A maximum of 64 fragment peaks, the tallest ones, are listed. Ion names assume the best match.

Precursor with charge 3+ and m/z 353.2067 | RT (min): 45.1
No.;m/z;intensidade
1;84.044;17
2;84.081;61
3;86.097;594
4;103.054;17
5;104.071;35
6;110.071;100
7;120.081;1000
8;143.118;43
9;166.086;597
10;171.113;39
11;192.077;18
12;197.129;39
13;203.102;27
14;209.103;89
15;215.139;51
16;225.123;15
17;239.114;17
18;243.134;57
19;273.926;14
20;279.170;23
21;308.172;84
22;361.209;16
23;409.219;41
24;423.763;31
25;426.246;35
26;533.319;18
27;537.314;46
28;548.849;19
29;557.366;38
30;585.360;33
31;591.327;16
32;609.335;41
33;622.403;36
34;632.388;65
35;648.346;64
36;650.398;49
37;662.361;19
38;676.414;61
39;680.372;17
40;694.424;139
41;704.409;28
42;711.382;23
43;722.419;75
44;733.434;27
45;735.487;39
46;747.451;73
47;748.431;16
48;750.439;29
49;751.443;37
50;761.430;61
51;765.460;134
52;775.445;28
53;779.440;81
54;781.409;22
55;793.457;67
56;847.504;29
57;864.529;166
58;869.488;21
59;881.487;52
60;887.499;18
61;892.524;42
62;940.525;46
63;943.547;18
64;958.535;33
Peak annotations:
84.044 → imm(E-18)
84.081 → imm(K-17)
86.097 → imm(L/I)
110.071 → imm(H)
120.081 → imm(F)
143.118 → a2
166.086 → y1
171.113 → b2
209.103 → int(AH)
215.139 → int(IE-28)
225.123 → int(IE-18)
239.114 → int(HT)
243.134 → int(IE)
279.170 → y2
308.172 → b3
409.219 → b4
537.314 → b5
622.403 → a6
632.388 → b6-18
650.398 → b6
750.439 → y6
751.443 → a7
761.430 → b7-18
779.440 → b7
864.529 → a8
869.488 → y7-18
887.499 → y7
892.524 → b8
940.525 → y8-18
958.535 → y8
Proposed peptides:
1. VAHTKIELF (prob. 99%)
Chemical formula: C50H80N12O13 | Explained intensity: 73% | Protein: Ubiquitin carboxyl-terminal hydrolase 9X (USP9X, Q93008) | Residues: 927-935 | Taxon: Homo sapiens | Precursor neutral mass: 1056.598 Da | Order not shown by the fragments: none

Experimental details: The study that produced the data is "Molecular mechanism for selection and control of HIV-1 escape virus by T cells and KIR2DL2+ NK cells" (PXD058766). Organisms in this study: Homo sapiens and Human immunodeficiency virus 1. Conditions of this sample: strain: CD4.221-C*12:02; material: B lymphoblastoid cells; treatment: HIV-1 NL4-3 PolV472A infection; genotype: virus Pol V472A mutant; time: 3 days post infection; extract: HLA class I peptides (W6/32 immunoprecipitation); fraction: odd fraction pool. Data were acquired on peptides that had not been treated with a protease. Source instrument: Q Exactive HF.